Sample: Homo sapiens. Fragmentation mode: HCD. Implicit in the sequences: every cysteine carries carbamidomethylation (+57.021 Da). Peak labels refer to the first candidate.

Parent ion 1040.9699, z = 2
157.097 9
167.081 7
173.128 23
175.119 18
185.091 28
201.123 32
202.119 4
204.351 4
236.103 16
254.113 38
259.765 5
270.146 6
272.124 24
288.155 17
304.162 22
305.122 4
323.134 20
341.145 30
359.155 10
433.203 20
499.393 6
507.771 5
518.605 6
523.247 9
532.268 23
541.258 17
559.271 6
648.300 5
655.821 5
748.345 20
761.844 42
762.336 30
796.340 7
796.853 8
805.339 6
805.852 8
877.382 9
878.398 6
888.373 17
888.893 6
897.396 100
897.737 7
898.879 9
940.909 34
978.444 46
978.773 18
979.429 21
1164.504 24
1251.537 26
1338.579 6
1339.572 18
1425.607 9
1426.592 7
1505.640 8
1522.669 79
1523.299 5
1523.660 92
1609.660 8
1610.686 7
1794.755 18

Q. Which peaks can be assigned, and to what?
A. 175.119 (y1 +R); 304.162 (y2 +E); 433.203 (y3 +E); 532.268 (y4 +V); 748.345 (y6 +TD); 877.382 (y7 +E); 978.444 (y8 +T); 1164.504 (y9 +W); 1251.537 (y10 +S); 1338.579 (y11 +S); 1425.607 (y12 +S); 1522.669 (y13 +P); 761.844 (y13(2+)); 805.339 (y14(2+) +S); 897.396 (y16(2+) +PS); 940.909 (y17(2+) +S); 201.123 (b2 +SL); 288.155 (b3 +S); 559.271 (b6 +PSS); 1505.640 (y13-NH3); 796.340 (y14-H2O(2+)); 796.853 (y14-NH3(2+)); 888.373 (y16-H2O(2+)); 888.893 (y16-NH3(2+)); 270.146 (b3-H2O); 541.258 (b6-H2O); 173.128 (a2); 157.097 (internal-SP-CO); 167.081 (internal-SP-H2O); 185.091 (internal-SP); 254.113 (internal-SPS-H2O); 272.124 (internal-SPS); 359.155 (internal-SPSS); 1523.660 (y13 13C)

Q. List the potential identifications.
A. SLSPSSPSSSWTETDVEER
Certainty: firm

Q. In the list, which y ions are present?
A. y1, y2, y3, y4, y6, y7, y8, y9, y10, y11, y12, y13, y14, y16 and y17.

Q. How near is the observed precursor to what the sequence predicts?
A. The m/z should be 1040.9689 in theory, so the error is +0.9 ppm.